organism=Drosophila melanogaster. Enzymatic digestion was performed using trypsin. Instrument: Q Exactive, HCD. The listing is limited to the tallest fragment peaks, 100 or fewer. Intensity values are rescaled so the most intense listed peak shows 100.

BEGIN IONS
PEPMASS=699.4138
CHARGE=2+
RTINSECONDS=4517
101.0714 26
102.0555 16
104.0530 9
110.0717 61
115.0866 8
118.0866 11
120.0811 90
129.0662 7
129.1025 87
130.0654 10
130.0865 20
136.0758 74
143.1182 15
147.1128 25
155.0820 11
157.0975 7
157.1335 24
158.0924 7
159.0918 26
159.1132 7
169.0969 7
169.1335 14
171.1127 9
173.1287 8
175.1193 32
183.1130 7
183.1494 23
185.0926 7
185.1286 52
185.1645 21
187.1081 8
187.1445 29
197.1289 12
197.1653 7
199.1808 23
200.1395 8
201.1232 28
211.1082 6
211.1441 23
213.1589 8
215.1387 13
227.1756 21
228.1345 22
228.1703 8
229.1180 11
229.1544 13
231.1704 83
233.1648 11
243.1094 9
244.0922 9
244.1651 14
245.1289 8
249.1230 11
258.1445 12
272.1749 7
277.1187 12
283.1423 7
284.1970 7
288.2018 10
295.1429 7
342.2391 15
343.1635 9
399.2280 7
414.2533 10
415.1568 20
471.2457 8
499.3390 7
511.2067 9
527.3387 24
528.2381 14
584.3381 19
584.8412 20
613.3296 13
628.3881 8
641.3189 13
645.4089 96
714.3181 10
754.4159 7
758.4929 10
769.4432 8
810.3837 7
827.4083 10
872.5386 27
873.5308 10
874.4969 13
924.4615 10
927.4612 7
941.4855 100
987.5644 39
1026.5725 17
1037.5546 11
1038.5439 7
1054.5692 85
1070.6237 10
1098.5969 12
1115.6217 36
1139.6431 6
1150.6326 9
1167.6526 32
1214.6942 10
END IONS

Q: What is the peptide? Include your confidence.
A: {"KVWINQGDIILV": 0.99}

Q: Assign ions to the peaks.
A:
| m/z | ion |
|---|---|
| 941.49 | b8 |
| 1054.57 | b9 |
| 231.17 | y2 |
| 1167.65 | b10 |
| 101.07 | imm Q |
| 159.09 | imm W |
| 527.34 | b4 |
| 211.14 | b2-NH3 |
| 415.16 | NQGD internal |
| 1026.57 | a9 |
| 118.09 | y1 |
| 414.25 | b3 |
| 924.46 | b8-NH3 |
| 1150.63 | b10-NH3 |
| 769.44 | b6 |
| 471.25 | b8++ |
| 213.16 | y2-H2O |
| 228.17 | b2 |
| 499.34 | a4 |

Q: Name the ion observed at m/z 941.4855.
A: You are looking at b8 at m/z 941.4855, which corresponds to the first 8 residues (KVWINQGD), charge 1+.